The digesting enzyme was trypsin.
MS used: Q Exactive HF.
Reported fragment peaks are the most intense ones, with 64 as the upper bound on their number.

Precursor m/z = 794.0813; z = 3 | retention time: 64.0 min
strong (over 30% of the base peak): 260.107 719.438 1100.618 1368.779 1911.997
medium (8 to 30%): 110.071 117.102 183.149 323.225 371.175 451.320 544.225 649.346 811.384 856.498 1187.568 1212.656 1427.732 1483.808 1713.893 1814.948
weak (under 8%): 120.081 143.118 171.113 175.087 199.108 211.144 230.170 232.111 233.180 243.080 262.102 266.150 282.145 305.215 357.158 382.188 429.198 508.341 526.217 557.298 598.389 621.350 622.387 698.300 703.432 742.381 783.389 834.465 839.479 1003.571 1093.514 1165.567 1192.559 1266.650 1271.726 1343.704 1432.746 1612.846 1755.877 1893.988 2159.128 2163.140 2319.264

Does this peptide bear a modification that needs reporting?
Yes; carbamidomethylation on C2 and a TMTpro tag on K19.

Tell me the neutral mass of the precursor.
The calculation (m/z − 1.00728) × 3 returns 2379.222 Da.

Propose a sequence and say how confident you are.
VC[Carbamidomethyl]PLPTTEDPGLPFHPNGK[TMTpro] (0.99)

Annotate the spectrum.
719.438 (y4) | 1100.618 (y7) | 260.107 (b2) | 110.071 (imm(H)) | 544.225 (int PTTED) | 649.346 (int PGLPFH) | 451.320 (y1) | 371.175 (int C[Carbamidomethyl]PL) | 856.498 (y5) | 508.341 (y2) | 382.188 (int PFH) | 622.387 (y3) | 305.215 (intact tag) | 232.111 (a2) | 357.158 (b3) | 429.198 (int PTTE) | 1003.571 (y6) | 120.081 (imm(F))

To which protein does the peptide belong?
RCG52346, isoform CRA_b (rCG_52346, A6K128), residues 50 to 68 (other genes whose proteins hold it: 1).